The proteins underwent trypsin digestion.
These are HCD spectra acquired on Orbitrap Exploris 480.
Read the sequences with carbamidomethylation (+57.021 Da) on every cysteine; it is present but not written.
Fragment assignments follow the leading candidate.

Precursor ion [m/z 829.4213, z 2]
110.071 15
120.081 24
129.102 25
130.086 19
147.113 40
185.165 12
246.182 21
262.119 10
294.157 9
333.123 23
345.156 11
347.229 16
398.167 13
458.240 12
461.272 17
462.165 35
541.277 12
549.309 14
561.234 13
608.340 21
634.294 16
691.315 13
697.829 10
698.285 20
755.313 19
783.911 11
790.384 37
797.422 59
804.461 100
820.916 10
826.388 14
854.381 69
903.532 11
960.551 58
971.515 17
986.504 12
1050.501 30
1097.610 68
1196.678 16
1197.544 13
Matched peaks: {"110.071": "Imm-H", "120.081": "Imm-F", "129.102": "y1-H2O", "130.086": "y1-NH3", "147.113": "y1", "246.182": "y2", "262.119": "FN internal", "294.157": "VHG internal", "333.123": "b3", "347.229": "y3", "398.167": "b4-CH4SO", "458.240": "PVFN internal", "461.272": "y4", "462.165": "b4", "549.309": "y10^2+", "561.234": "b5", "608.340": "y5", "634.294": "b6-CH4SO", "691.315": "b7-CH4SO", "697.829": "b13-H2O^2+", "755.313": "b7", "790.384": "b8-CH4SO", "797.422": "precursor-CH4SO^2+", "804.461": "y7", "820.916": "precursor-NH3^2+", "826.388": "a8", "854.381": "b8", "903.532": "y8", "960.551": "y9", "986.504": "b10-CH4SO", "1050.501": "b10", "1097.610": "y10", "1196.678": "y11"}
Best hit: M(ox)GQEVHGVPVFNTVK (almost certain)
Elemental formula: C73H116N20O22S
Monoisotopic mass: 1656.8294 Da
Precursor mass error: -0.8 ppm
Share of listed intensity explained: 90%
Bonds covered: 11 of 14
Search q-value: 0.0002
Observed mass: 1656.828 Da